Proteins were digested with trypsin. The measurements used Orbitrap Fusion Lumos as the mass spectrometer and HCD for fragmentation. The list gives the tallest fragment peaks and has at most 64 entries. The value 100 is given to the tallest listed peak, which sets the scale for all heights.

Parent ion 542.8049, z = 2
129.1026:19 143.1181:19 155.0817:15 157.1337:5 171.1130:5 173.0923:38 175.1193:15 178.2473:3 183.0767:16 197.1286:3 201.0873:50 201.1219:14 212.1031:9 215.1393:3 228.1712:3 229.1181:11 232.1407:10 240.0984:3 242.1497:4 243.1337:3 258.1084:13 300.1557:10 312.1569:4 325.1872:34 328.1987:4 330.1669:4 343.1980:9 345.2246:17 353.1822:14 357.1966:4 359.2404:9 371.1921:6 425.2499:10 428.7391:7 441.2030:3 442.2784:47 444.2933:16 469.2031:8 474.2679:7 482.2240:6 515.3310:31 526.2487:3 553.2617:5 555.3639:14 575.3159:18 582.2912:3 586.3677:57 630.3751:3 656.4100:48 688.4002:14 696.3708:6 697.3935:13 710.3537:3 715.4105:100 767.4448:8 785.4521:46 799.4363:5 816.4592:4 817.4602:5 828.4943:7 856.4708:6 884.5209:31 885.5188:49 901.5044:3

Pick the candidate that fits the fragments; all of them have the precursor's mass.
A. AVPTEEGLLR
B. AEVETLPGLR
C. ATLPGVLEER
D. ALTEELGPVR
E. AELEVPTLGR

B, that is, AEVETLPGLR.

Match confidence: 0.99
Ions assigned: 173.0923 [a2]; 175.1193 [y1]; 183.0767 [b2-H2O]; 201.0873 [b2]; 300.1557 [b3]; 312.1569 [internal VET-H2O]; 328.1987 [y3-NH3]; 330.1669 [internal VET]; 345.2246 [y3]; 425.2499 [y4-NH3]; 442.2784 [y4]; 555.3639 [y5]; 656.4100 [y6]; 767.4448 [y7-H2O]; 785.4521 [y7]; 884.5209 [y8]
Probably mixed in: EAGIEAAVIGR/2 at m/z 543.30, with 232.1407 [y2]; 258.1084 [b3]; 371.1921 [b4]; 444.2933 [y4]; 515.3310 [y5]; 586.3677 [y6]; 715.4105 [y7]; 828.4943 [y8]; 885.5188 [y9]